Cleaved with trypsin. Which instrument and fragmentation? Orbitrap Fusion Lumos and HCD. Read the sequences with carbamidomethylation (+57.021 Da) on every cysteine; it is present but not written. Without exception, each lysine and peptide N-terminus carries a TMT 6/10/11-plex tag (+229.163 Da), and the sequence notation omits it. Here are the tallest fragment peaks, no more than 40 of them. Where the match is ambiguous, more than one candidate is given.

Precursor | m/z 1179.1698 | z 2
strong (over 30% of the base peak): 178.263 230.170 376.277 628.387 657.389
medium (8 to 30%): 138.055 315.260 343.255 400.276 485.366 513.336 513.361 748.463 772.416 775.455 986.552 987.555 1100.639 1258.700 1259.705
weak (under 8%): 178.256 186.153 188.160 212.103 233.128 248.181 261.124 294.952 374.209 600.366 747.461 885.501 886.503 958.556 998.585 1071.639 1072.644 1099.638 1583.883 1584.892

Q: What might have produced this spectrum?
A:
* LGLDFPNLPYLIDGSHK (99%)

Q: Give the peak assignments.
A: 212.103 int PN; 230.170 cleaved tag; 233.128 int PY-CO; 261.124 int PY; 315.260 a1; 343.255 b1; 374.209 int LPY; 376.277 y1; 400.276 b2; 485.366 a3; 513.336 y2; 513.361 b3; 600.366 y3; 628.387 b4; 657.389 y4; 747.461 a5; 772.416 y5; 775.455 b5; 885.501 y6; 958.556 a7; 986.552 b7; 998.585 y7; 1071.639 a8; 1072.644 a8 isotope; 1099.638 b8; 1258.700 y9